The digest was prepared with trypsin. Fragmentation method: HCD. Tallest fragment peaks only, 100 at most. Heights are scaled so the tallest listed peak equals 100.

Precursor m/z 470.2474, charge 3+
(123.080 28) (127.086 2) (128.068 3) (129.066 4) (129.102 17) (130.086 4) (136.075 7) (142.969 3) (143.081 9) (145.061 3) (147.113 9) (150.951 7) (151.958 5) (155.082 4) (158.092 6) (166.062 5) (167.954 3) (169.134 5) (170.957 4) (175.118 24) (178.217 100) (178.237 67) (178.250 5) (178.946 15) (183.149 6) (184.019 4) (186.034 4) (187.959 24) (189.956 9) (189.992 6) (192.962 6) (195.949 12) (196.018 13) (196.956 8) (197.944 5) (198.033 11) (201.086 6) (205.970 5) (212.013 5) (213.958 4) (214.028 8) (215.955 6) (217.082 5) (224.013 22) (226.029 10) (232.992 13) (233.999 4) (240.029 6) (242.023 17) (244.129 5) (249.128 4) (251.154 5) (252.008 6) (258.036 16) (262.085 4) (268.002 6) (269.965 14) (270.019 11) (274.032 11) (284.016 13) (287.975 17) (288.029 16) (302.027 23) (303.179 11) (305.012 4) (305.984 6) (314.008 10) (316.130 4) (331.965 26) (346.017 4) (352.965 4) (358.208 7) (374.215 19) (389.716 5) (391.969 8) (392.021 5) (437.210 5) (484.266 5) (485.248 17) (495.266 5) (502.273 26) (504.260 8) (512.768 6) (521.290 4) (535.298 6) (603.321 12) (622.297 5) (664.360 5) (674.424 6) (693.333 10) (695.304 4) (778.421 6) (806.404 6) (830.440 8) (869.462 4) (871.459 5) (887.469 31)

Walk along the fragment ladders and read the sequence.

The neutral mass calculated from the precursor m/z 470.2474 and charge 3+ is 1407.720 Da.

y ladder as read from the C-terminus, with water plus a proton (19.018) as the base:
y1 175.118: +156.100 = R
y2 303.179: +128.061 = Q
y3 374.215: +71.036 = A
y4 502.273: +128.058 = Q
y5 603.321: +101.048 = T
y7 830.440: +227.119 = a gap that may be A + R, or L/I + N, or Q + V (this step gives no order)
y8 887.469: +57.029 = G
End of the y ladder to MH+: 521.26 = residues not identified by this step

b-ion series, N-terminus onward, starting at 1.007 (a proton):
b2 143.081: +142.074 = tentatively A + A
b(n) 693.333: +550.252 = residues not identified by this step
b(n) 806.404: +113.071 = L/I

Between the cleavages of b 143.081 and y 887.469, by the precursor mass: 379.18 = residues not identified by this step
Between the cleavages of b 693.333 and y 830.440, by the precursor mass: 114.04 = N

These steps get as far as (142.074 Da)(379.18 Da)GNLTQAQR, leaving the gaps open. L is written for L/I.

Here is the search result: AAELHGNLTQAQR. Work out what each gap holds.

AA weighs 142.074, for the gap of 142.074.
ELH weighs 379.186, for the gap of 379.18.
The whole peptide comes to 1407.722 Da, against 1407.720 measured.

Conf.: 0.99
Identified fragments: b2 = 143.081; y1-17 = 158.092; y1 = 175.118; a3 = 244.129; y2 = 303.179; y3 = 374.215; y4-18 = 484.266; y4-17 = 485.248; y4 = 502.273; b5-18 = 504.260; y9(2+) = 512.768; y5 = 603.321; b7 = 693.333; a8 = 778.421; b8 = 806.404; y7 = 830.440; y8-18 = 869.462; y8 = 887.469